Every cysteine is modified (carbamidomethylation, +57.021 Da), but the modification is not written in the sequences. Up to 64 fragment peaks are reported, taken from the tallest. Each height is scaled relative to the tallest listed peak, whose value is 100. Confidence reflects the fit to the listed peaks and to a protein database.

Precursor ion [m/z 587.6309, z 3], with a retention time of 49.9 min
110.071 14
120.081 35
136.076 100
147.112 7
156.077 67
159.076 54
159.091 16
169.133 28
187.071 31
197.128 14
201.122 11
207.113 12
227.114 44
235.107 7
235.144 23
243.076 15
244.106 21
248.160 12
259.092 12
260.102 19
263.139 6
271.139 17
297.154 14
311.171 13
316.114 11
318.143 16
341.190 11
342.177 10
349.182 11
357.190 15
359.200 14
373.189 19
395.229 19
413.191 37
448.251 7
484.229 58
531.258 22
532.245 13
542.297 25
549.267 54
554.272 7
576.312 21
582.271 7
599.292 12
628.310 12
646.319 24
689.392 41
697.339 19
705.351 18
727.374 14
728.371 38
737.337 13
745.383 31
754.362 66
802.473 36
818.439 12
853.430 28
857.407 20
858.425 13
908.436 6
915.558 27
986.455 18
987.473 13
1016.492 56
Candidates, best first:
1) FSTVNPVYVGNVAWAH, 99%
Chemical formula: C83H117N21O22 | Monoisotopic mass: 1759.8682 Da | Precursor mass error: +1.5 ppm | Backbone bonds with an ion: 11 of 15 | Stretches of unproven order: F1-S2, T3-N5, N11-V12
Identified fragments: 156.077 is y1; 227.114 is y2; 413.191 is y3; 484.229 is y4; 697.339 is y6; 754.362 is y7; 853.430 is y8; 1016.492 is y9; 235.107 is b2; 549.267 is b5; 646.319 is b6; 745.383 is b7; 737.337 is y7-NH3; 318.143 is b3-H2O; 531.258 is b5-H2O; 628.310 is b6-H2O; 727.374 is b7-H2O; 207.113 is a2; 169.133 is internal PV-CO; 197.128 is internal PV; 201.122 is internal TV; 235.144 is internal VY-CO; 263.139 is internal VY; 271.139 is internal VGN; 311.171 is internal VNP; 342.177 is internal GNVA; 357.190 is internal VAW; 110.071 is immonium H; 120.081 is immonium F; 136.076 is immonium Y; 159.091 is immonium W

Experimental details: Sample: Homo sapiens. The spectra were recorded with HCD fragmentation.